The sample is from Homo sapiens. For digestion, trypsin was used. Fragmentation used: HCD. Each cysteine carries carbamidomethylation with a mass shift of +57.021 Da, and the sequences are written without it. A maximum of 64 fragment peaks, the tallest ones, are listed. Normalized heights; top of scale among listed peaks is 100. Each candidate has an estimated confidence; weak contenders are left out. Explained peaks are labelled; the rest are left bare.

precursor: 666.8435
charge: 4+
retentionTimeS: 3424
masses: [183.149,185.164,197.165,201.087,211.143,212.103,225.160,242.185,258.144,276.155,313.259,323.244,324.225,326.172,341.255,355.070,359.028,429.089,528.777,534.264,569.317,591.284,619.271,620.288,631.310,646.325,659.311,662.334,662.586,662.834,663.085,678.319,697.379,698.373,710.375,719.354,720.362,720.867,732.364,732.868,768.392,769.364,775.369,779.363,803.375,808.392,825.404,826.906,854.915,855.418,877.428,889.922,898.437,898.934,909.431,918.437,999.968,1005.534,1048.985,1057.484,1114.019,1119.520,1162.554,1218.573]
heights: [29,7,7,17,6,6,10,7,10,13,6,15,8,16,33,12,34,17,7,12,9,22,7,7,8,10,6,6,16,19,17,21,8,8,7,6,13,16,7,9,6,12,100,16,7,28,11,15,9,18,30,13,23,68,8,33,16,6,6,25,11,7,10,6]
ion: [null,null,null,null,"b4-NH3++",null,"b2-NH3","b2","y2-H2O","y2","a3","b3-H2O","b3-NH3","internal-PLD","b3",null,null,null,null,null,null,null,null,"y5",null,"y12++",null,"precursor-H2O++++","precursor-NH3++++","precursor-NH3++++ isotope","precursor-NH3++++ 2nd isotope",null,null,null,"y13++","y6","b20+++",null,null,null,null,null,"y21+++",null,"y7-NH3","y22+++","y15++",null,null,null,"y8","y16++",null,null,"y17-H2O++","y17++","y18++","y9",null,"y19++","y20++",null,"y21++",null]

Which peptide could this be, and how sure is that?
KLVPLDYGEDDKNATKGTVNTEEK
ID confidence: 99%